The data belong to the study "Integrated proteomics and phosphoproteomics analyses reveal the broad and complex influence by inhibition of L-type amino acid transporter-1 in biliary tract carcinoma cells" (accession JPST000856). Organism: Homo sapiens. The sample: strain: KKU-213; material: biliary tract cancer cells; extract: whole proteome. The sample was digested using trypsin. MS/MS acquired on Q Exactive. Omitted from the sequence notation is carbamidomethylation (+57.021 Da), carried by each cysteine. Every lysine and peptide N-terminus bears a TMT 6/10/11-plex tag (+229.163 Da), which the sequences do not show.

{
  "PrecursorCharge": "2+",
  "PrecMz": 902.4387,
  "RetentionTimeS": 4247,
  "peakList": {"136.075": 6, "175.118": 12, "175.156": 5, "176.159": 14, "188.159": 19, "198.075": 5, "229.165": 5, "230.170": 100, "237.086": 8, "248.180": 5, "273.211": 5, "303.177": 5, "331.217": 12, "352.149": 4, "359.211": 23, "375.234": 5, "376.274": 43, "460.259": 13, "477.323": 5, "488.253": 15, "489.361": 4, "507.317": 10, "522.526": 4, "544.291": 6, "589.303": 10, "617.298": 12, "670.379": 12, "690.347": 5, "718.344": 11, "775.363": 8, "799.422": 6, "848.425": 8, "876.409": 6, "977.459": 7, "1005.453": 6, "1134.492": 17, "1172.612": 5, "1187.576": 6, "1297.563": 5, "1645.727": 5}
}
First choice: EEETGTEEYMK
Est. probability: 99%
Precursor error: -1.2 ppm; Share of listed intensity explained: 72%; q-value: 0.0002; Measured neutral mass: 1802.863 Da
Explained peaks: y1 = 376.274, y2 = 507.317, y3 = 670.379, y4 = 799.422, y8 = 1187.576, b1 = 359.211, b2 = 488.253, b3 = 617.298, b4 = 718.344, b5 = 775.363, b6 = 876.409, b7 = 1005.453, b8 = 1134.492, b9 = 1297.563, a1 = 331.217, a2 = 460.259, a3 = 589.303, a4 = 690.347, a7 = 977.459, imm. Y = 136.075, whole tag = 230.170